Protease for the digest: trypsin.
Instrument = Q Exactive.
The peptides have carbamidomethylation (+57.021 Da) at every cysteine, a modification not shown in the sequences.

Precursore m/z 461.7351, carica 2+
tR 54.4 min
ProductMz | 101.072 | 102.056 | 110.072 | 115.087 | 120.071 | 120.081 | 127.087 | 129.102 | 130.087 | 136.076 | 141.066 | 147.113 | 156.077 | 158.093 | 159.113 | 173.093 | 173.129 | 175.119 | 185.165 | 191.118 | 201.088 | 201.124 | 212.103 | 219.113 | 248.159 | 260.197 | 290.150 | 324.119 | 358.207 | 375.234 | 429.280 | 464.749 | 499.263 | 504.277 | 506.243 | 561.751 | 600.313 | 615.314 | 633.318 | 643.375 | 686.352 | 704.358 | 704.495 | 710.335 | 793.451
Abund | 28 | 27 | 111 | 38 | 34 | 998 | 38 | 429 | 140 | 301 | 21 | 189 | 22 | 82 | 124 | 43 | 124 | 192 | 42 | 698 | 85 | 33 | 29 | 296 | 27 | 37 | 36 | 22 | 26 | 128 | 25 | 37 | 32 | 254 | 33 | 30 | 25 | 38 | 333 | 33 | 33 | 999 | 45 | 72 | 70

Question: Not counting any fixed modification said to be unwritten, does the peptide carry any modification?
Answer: No, nothing to report.

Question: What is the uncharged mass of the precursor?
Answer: Using (m/z − 1.00728) × 2, the mass is 921.456 Da.

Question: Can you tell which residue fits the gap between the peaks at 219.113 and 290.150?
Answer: That is a gap of 71.037, so it matches alanine (A) (residue mass 71.037).

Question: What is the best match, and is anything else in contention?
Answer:
#1 AFAEESLR	99%

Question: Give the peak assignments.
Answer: y1 at 175.119, y3 at 375.234, y4 at 504.277, y5 at 633.318, y6 at 704.358, b2 at 219.113, b3 at 290.150, y1-NH3 at 158.093, y3-NH3 at 358.207, y5-H2O at 615.314, y6-H2O at 686.352, a2 at 191.118, AE-CO internal at 173.093, SL-CO internal at 173.129, AE internal at 201.088, SL internal at 201.124, E immonium at 102.056, F immonium at 120.081